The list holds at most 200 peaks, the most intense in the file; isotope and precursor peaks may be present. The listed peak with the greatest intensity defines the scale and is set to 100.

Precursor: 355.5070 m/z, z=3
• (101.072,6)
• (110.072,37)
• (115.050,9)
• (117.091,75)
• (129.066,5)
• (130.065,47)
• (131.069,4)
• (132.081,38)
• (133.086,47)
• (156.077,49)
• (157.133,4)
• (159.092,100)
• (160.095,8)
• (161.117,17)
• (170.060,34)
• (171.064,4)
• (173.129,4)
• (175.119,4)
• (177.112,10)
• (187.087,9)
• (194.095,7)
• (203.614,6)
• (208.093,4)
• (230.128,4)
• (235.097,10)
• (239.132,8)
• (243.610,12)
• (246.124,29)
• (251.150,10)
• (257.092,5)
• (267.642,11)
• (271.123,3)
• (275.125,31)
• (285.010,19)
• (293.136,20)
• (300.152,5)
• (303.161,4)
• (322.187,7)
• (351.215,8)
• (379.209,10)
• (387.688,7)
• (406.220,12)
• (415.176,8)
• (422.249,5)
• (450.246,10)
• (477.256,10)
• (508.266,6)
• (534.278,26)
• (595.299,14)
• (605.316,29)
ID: WSWAGALHH - firm
Modifications: none
Molecular formula: C51H65N15O11
Calculated mass: 1063.4988 Da
Precursor mass error: +0.3 ppm
Matched intensity: 49%
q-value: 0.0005
Source protein: MAP7 domain-containing protein 1 (Map7d1, A2AJI0)
Protein positions: 233-241
Organism: Mus musculus
Measured neutral mass: 1063.499 Da
Peptide ends: one end was not made by the enzyme
Residues whose order the peaks leave open: W1-W3
Ion assignments: int AG-CO = 101.072, Imm-H = 110.072, int AG = 129.066, y1 = 156.077, Imm-W = 159.092, Imm-W M+1 = 160.095, y3 2+ = 203.614, y4 2+ = 239.132, a2 = 246.124, int LH = 251.150, y5 2+ = 267.642, y2-H2O = 275.125, y2 = 293.136, y6 2+ = 303.161, int ALH = 322.187, int GALH = 379.209, y3 = 406.220, y4 = 477.256, y5 = 534.278, y6 = 605.316

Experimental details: Organism(s): Mus musculus. Experimental condition: material: brain. Proteins were digested with trypsin. What were the spectra measured on? Q Exactive.